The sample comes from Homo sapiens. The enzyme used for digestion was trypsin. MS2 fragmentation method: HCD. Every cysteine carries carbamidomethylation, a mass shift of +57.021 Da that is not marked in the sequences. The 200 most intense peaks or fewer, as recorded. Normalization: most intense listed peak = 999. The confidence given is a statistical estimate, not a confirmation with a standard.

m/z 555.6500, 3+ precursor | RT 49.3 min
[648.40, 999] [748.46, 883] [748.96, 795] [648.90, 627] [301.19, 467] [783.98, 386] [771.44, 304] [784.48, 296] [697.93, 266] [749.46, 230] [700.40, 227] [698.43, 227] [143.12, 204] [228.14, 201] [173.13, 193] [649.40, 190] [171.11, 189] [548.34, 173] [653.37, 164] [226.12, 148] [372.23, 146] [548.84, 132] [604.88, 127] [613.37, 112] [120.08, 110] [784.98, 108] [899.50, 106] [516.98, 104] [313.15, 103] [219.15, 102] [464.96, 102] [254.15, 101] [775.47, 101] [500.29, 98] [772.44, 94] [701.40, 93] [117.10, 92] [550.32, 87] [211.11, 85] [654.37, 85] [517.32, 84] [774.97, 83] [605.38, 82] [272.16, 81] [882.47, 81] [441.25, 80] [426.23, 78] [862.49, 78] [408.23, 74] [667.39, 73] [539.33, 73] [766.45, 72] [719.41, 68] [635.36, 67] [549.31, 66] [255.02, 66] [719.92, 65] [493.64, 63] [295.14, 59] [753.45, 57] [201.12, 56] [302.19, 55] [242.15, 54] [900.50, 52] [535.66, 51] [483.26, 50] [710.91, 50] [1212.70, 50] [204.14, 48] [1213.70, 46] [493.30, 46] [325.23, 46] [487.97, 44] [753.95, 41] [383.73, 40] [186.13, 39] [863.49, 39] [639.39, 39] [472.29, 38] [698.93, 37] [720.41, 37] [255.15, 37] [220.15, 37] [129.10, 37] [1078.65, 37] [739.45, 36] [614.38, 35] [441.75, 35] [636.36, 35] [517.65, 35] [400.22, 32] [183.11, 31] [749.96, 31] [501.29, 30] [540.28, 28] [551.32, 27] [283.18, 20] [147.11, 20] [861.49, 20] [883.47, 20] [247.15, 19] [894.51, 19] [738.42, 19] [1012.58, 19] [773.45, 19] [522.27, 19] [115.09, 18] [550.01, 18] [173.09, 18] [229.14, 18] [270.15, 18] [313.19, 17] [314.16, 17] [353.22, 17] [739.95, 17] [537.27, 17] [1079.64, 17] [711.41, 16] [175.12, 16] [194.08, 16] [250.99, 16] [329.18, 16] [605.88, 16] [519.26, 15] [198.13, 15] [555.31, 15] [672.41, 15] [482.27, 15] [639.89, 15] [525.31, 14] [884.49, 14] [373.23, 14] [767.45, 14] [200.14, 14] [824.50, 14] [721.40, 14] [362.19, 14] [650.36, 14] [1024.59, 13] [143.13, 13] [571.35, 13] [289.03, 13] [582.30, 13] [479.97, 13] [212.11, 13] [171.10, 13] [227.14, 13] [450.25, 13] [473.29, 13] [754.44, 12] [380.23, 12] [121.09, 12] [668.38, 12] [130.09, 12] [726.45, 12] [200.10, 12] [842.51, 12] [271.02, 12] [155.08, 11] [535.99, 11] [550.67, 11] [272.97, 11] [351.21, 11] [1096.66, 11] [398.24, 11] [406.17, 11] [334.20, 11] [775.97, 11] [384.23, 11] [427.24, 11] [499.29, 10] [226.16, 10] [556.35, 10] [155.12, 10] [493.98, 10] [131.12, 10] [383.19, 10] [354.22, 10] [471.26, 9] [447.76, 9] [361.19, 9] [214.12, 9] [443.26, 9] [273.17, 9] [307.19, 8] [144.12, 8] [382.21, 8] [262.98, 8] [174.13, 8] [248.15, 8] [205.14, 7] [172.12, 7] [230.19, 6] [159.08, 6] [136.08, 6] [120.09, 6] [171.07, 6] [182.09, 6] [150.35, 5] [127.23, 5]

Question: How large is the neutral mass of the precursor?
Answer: Taking the proton mass 1.00728 off the m/z and then multiplying by 3 gives 1663.928 Da.

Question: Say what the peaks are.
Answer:
y1 +K 147.11
y2 +G 204.14
y3 +P 301.19
y4 +A 372.23
y5 +Q 500.29
y6 +L 613.37
y6(2+) 307.19
y7 +S 700.40
y8 +A 771.44
y9 +Q 899.50
y9(2+) 450.25
y10 +L 1012.58
y12 +SL 1212.70
y14(2+) +PQ 719.41
b2 +VQ 228.14
b5 +PQS 540.28
b6 +L 653.37
b7 +L 766.45
b8 +Q 894.51
y1-18 129.10
y1-17 130.09
y2-18 186.13
y3-18 283.18
y4-18 354.22
y5-17 483.26
y9-17 882.47
y9-18(2+) 441.25
b2-17 211.11
b5-18 522.27
b6-18 635.36
a2 200.14
int. APG 226.12
int. ASL-18 254.15
int. ASL 272.16
int. PQS-18 295.14
int. PQS 313.15
int. LQA 313.19
int. QSL 329.18
int. LQAS 400.22
int. PQSL 426.23
int. PQSLL 539.33
int. PQSLLQ 667.39
y2 M+1 205.14
b2-17 M+1 212.11
b2 M+1 229.14
int. ASL M+1 273.17
y3 M+1 302.19
int. PQS M+1 314.16
y4 M+1 373.23
y9-18(2+) M+1 441.75
y5 M+1 501.29
b6 M+1 654.37
y7 M+1 701.40
b7 M+1 767.45
y8 M+1 772.44
y8 M+2 773.45
y9-17 M+1 883.47
y9 M+1 900.50
y12 M+1 1213.70

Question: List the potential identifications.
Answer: VQPQSLLQASLQAPGK
Estimated confidence: 90%

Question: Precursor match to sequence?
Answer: +1.5 ppm, based on a calculated m/z of 555.6492.

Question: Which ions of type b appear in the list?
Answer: b2, b5, b6, b7 and b8.

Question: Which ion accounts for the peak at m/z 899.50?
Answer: You are looking at y9 at m/z 899.50, which corresponds to the last 9 residues (QASLQAPGK), charge 1+.

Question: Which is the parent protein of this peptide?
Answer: Protein STPG3 (STPG3, Q8N7X2), residues 212 to 227.